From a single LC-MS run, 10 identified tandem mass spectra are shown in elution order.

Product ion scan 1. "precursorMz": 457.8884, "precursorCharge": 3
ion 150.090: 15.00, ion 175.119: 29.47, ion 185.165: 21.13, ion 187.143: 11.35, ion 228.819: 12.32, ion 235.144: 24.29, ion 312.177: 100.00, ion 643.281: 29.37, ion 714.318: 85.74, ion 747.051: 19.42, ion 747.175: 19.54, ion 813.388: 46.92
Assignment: ENTTIVATDDHR, probability 0.90
Assigned peaks:
175.119 → y1+
312.177 → y2+
643.281 → y5+
714.318 → y6+
813.388 → y7+

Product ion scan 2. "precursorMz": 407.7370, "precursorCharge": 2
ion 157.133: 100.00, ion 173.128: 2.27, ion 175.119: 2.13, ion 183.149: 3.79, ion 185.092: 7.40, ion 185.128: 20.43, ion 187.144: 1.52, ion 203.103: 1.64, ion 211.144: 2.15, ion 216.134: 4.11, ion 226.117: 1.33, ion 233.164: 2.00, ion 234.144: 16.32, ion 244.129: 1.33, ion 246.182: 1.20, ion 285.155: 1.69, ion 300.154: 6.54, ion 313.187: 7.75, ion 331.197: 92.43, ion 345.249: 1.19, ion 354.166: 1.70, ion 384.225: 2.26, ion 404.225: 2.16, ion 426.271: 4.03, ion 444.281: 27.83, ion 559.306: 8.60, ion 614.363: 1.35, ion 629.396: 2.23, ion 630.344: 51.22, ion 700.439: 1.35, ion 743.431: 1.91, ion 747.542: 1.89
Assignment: AIADLPSK, probability 0.99
Assigned peaks:
157.133 → a2+
183.149 → LP-CO internal
185.092 → PS internal
185.128 → b2+
211.144 → LP internal
216.134 → y2-H2O+
234.144 → y2+
300.154 → IAD internal
313.187 → y3-H2O+
331.197 → y3+
426.271 → y4-H2O+
444.281 → y4+
559.306 → y5+
630.344 → y6+
743.431 → y7+

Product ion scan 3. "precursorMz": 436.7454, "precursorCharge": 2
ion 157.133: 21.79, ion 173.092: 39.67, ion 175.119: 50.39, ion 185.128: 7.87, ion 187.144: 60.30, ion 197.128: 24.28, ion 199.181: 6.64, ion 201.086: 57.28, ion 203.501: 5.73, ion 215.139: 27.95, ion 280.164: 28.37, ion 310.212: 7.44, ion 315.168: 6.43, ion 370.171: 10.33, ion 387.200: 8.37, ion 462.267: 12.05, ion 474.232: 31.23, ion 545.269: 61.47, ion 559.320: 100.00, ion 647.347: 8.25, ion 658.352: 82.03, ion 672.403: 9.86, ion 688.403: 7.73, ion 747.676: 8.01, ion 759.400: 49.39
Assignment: ITLASPDR, probability 0.99
Assigned peaks:
157.133 → LA-CO internal
175.119 → y1+
185.128 → LA internal
187.144 → a2+
197.128 → b2-H2O+
215.139 → b2+
310.212 → b3-H2O+
370.171 → y3-NH3+
387.200 → y3+
474.232 → y4+
545.269 → y5+
658.352 → y6+
759.400 → y7+

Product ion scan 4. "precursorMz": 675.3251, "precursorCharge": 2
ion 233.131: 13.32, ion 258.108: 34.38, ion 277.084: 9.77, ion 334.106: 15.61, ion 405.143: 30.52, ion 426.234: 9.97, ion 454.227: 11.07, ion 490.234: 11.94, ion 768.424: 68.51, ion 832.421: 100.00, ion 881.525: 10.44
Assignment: AGEM[+15.9949]LPQAM[+15.9949]LEK, probability 0.90
Assigned peaks:
258.108 → b3+
277.084 → EM[+15.9949] internal
334.106 → GEM[+15.9949] internal
405.143 → b4+
454.227 → b5-CH4SO+
768.424 → y7-CH4SO+
832.421 → y7+

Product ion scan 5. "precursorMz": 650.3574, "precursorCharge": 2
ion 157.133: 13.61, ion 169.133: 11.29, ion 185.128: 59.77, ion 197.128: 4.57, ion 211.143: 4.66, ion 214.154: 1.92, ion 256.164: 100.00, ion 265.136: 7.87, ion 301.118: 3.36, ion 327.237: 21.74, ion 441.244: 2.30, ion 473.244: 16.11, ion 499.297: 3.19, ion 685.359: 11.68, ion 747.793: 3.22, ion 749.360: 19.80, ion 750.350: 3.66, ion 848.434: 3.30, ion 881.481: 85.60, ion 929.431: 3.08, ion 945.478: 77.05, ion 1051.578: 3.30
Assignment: IAAVPVGEAM[+15.9949]LGR, probability 0.90
Assigned peaks:
157.133 → a2+
169.133 → VP-CO internal
185.128 → b2+
197.128 → VP internal
256.164 → b3+
441.244 → y9-CH4SO++
473.244 → y9++
499.297 → y5-CH4SO+
685.359 → y7-CH4SO+
749.360 → y7+
848.434 → y8+
881.481 → y9-CH4SO+
945.478 → y9+

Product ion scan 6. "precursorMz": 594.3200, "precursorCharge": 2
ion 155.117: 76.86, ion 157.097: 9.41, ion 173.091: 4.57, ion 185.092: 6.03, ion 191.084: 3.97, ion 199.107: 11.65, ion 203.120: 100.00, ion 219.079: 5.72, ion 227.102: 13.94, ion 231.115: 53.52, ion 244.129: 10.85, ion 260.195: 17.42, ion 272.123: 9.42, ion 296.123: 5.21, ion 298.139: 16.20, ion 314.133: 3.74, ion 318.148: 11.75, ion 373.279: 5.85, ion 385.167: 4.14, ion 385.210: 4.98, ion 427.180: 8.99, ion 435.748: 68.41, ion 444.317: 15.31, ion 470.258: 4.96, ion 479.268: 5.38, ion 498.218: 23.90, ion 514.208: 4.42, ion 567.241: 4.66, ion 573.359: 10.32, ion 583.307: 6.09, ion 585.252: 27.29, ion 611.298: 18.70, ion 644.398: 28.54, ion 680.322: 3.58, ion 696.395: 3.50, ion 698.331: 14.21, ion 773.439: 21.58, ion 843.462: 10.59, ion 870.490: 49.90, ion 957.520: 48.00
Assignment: VMSPEAEAILK, probability 0.99
Assigned peaks:
157.097 → SP-CO internal
185.092 → SP internal
191.084 → MS-CO internal
199.107 → PE-CO internal
203.120 → a2+
219.079 → MS internal
227.102 → PE internal
231.115 → b2+
260.195 → y2+
272.123 → AEA internal
296.123 → SPE-H2O internal
298.139 → PEA internal
314.133 → SPE internal
318.148 → b3+
373.279 → y3+
427.180 → PEAE internal
435.748 → y8++
444.317 → y4+
470.258 → y9-H2O++
479.268 → y9++
498.218 → PEAEA internal
573.359 → y5+
611.298 → PEAEAI internal
644.398 → y6+
773.439 → y7+
870.490 → y8+
957.520 → y9+

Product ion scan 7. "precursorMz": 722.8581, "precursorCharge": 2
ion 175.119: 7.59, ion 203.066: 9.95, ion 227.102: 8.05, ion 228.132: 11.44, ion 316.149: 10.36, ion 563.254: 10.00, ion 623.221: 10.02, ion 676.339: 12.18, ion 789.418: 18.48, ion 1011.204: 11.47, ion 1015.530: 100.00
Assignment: SDLNPELLEQMR, probability 0.99
Assigned peaks:
175.119 → y1+
203.066 → b2+
227.102 → PE internal
228.132 → LN internal
316.149 → b3+
563.254 → y4+
676.339 → y5+
789.418 → y6+
1015.530 → y8+

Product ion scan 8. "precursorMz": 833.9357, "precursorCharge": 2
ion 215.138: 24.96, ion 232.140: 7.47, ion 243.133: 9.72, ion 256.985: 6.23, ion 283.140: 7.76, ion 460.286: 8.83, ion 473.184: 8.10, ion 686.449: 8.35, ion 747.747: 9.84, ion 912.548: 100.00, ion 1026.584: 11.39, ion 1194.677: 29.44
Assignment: LEDDPANPELILTAR, probability 0.90
Assigned peaks:
215.138 → a2+
243.133 → b2+
283.140 → PAN internal
460.286 → y4+
473.184 → b4+
686.449 → y6+
912.548 → y8+
1026.584 → y9+
1194.677 → y11+

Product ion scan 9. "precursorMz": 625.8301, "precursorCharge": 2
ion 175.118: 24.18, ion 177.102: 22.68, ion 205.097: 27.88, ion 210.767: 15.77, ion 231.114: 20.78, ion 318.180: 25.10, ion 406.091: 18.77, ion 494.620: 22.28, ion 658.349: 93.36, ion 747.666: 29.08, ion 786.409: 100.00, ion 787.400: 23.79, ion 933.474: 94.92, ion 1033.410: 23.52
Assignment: GFIFGAPLASDR, probability 0.90
Assigned peaks:
175.118 → y1+
177.102 → a2+
205.097 → b2+
318.180 → b3+
658.349 → y6+
786.409 → y8+
933.474 → y9+

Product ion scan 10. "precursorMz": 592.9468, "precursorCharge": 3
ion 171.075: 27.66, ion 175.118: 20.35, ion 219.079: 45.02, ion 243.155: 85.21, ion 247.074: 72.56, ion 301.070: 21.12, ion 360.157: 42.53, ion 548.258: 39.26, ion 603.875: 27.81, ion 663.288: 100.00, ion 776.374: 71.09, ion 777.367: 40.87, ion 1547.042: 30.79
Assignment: DMLVEAGADVLDNQMR, probability 0.90
Assigned peaks:
175.118 → y1+
219.079 → a2+
247.074 → b2+
360.157 → b3+
548.258 → y4+
663.288 → y5+
776.374 → y6+

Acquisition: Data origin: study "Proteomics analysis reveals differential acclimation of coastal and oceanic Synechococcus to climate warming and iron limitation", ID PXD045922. The protease here was trypsin. Instrument | Q Exactive.